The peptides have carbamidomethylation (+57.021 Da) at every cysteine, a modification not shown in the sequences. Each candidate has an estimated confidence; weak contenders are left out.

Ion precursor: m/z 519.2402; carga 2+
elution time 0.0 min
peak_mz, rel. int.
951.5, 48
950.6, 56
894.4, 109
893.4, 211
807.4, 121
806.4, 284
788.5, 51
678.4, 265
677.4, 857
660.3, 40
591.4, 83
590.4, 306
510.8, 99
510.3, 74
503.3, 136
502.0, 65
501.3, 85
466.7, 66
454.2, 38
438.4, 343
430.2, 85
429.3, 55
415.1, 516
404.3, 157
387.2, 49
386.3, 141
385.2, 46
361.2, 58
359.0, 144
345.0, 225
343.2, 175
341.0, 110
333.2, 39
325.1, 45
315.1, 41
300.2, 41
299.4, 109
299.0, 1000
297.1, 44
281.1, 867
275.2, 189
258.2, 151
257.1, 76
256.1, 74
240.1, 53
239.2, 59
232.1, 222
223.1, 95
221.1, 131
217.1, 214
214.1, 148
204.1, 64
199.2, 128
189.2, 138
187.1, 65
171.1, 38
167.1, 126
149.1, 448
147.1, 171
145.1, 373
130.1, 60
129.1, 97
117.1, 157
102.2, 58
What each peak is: 117.1 = a2, 129.1 = y1-H2O, 145.1 = b2, 147.1 = y1, 204.1 = a3, 214.1 = b3-H2O, 232.1 = b3, 257.1 = y2-H2O, 258.2 = y2-NH3, 275.2 = y2, 333.2 = a4, 343.2 = b4-H2O, 361.2 = b4, 386.3 = y3-H2O, 404.3 = y3, 430.2 = b5-H2O, 438.4 = y8-H2O++, 503.3 = y4, 510.3 = prec-H2O++, 590.4 = y5, 591.4 = y5 isotope, 660.3 = y6-NH3, 677.4 = y6, 678.4 = y6 isotope, 788.5 = y7-H2O, 806.4 = y7, 807.4 = y7 isotope, 893.4 = y8, 894.4 = y8 isotope, 950.6 = y9
Possible sequences:
1. SGSESSVEQK - 0.99
PTMs: none; Matched intensity: 49%; Bond coverage: 9 of 9; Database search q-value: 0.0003; Protein match: Serine/arginine repetitive matrix protein 2 (Srrm2, Q8BTI8); Position in protein: 1473-1482

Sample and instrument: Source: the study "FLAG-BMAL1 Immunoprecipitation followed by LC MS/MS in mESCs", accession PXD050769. Species of origin: Mus musculus. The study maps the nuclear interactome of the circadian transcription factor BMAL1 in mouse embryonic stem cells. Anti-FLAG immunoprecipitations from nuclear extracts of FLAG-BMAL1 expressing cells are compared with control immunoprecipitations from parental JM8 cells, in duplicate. Recorded for this sample: strain: embryonic stem cells; material: nuclear extract; genotype: FLAG-BMAL1 expressing; treatment: anti-FLAG immunoprecipitation; extract: anti-FLAG pull-down, on-bead tryptic digest. Proteins were cut into peptides with trypsin. For these measurements the instrument was LTQ Orbitrap and fragmentation was done by HCD. Expect fragment mass errors of up to 0.5 m/z.